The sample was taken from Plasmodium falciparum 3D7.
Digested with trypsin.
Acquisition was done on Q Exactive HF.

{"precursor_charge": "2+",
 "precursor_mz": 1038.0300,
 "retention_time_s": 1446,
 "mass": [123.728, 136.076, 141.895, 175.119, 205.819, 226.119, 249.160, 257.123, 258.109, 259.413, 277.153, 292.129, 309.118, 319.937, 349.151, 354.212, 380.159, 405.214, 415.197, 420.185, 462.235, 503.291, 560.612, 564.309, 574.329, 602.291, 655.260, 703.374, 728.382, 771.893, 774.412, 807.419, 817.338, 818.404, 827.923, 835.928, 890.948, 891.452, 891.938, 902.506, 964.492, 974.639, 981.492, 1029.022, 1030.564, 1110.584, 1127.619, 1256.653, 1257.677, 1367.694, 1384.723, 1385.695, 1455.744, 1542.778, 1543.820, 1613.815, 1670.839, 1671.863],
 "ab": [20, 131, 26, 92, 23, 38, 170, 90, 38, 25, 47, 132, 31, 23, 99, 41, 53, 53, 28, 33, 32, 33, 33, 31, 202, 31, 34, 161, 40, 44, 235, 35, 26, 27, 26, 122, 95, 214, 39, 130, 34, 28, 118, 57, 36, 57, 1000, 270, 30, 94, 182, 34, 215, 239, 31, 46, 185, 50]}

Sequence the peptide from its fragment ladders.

The precursor's neutral mass is 2074.045 Da, given m/z 1038.0300 and charge 2+.

The y ladder begins at 19.018 (water plus a proton) and is read from the C-terminus:
y1 175.119: +156.101 = R
y ion 503.291: +328.172 = an unresolved gap
y ion 574.329: +71.038 = A
y ion 703.374: +129.045 = E
y ion 774.412: +71.038 = A
y ion 902.506: +128.094 = K
y ion 1030.564: +128.058 = Q
y ion 1127.619: +97.055 = P
y ion 1256.653: +129.034 = E
y ion 1384.723: +128.070 = Q
y ion 1455.744: +71.021 = A
y ion 1542.778: +87.034 = S
y ion 1613.815: +71.037 = A
y ion 1670.839: +57.024 = G
Step from the last y ion to MH+: 404.21 = an unresolved gap

b series, read from the N-terminus, beginning at a proton (1.007):
b2 277.153: +276.146 = a gap, perhaps L/I + Y
b3 405.214: +128.061 = Q
b4 462.235: +57.021 = G

Combined: <gap 276.146>QGASAQEPQKAEA<gap 328.172>R. These steps give only the mass of each gap.

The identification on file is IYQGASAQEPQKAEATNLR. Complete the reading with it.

276.146: IY, 276.147 by calculation
328.172: TNL, 328.175 by calculation
Peptide mass: 2074.044 Da (calculated).

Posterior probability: 99%
Peak identities: 1127.62 y10; 1256.65 y11; 1542.78 y14; 774.41 y7; 1455.74 y13; 891.45 y17-NH3^2; 574.33 y5; 1670.84 y16; 1384.72 y12; 249.16 a2; 703.37 y6; 292.13 YQ internal; 136.08 Y immonium; 902.51 y8; 835.93 y16^2; 981.49 y18^2; 349.15 YQG internal; 890.95 y17-H2O^2; 1367.69 y12-NH3; 175.12 y1; 257.12 QGA internal; 1110.58 y10-NH3; 1029.02 precursor-H2O^2; 405.21 b3; 277.15 b2; 1613.82 y15; 771.89 y14^2; 354.21 PQK internal; 728.38 y13^2; 258.11 QE internal; 226.12 PQ internal; 1030.56 y9; 807.42 y15^2; 503.29 y4; 420.19 YQGA internal; 462.24 b4; 602.29 b6-H2O; 564.31 y10^2